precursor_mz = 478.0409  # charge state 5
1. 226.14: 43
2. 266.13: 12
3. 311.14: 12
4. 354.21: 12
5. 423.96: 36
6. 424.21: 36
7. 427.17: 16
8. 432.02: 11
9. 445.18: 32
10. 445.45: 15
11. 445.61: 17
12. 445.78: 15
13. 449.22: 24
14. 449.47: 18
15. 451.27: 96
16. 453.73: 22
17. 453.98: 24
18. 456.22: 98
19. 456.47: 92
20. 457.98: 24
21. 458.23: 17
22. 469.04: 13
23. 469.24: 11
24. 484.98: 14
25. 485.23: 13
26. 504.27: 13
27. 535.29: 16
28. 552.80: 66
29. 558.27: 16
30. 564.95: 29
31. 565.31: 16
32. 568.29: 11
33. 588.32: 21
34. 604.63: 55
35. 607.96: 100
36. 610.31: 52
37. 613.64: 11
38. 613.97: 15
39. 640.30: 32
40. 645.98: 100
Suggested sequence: HYGSLPQKSHGRTQDENPVVH (probable)
Modifications: none
Elemental formula: C102H156N34O33
Bond coverage: 7 of 20
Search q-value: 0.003
Measured neutral mass: 2385.168 Da
Fragment assignments: [(354.21, "y3"), (451.27, "y4"), (226.14, "y4^2"), (565.31, "y5"), (610.31, "y16^3"), (445.18, "b4"), (558.27, "b5"), (568.29, "b10^2"), (564.95, "b15^3"), (607.96, "b16^3"), (645.98, "b17^3"), (427.17, "b4-H2O")]

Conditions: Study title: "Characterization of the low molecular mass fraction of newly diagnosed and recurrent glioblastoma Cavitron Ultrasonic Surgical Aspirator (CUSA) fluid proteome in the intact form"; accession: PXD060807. Organism of origin: Homo sapiens. Experimental condition: material: CUSA fluid from 5-ALA negative periphery; clinical group: recurrent glioblastoma; extract: <10 kDa filtrate, intact peptides (FASP); pooling: pooled across patients. Prep note: protease digestion skipped. Instrument for these spectra: LTQ Orbitrap Elite.